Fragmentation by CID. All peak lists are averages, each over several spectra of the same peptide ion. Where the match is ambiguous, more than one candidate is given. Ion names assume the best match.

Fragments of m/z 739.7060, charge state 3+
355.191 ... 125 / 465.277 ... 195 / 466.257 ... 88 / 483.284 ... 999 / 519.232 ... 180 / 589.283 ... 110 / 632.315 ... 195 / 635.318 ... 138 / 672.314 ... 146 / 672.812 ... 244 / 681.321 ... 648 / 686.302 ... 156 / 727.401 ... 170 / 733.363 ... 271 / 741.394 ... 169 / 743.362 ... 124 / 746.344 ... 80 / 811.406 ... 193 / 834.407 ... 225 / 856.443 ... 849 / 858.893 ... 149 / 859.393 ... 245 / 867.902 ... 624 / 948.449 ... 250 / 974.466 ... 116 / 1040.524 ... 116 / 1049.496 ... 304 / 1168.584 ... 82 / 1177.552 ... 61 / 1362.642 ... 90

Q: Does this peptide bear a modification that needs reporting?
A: No.

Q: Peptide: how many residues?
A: 20 residues long.

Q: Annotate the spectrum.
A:
519.232	y4+
632.315	y5+ +I
733.363	y6+ +T
834.407	y7+ +T
948.449	y8+ +N
1049.496	y9+ +T
1177.552	y10+ +Q
589.283	y10++
681.321	y12++ +PS
867.902	y15++ +PFE
483.284	b5+
727.401	b7+ +PF
856.443	b8+ +E
1040.524	b10+ +PS
1168.584	b11+ +Q
635.318	b12++ +T
672.314	y12-H2O++
672.812	y12-NH3++
858.893	y15-H2O++
859.393	y15-NH3++
465.277	b5-H2O+
466.257	b5-NH3+
355.191	SPAV internal
686.302	PFEPSQ internal

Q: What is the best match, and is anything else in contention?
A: KSPAVPFEPSQTNTTIENEK
Probability correct: 99%
Next best: -

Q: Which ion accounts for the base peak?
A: The annotation at m/z 483.284 is b5+, which stands for the first 5 residues (KSPAV), charge 1+.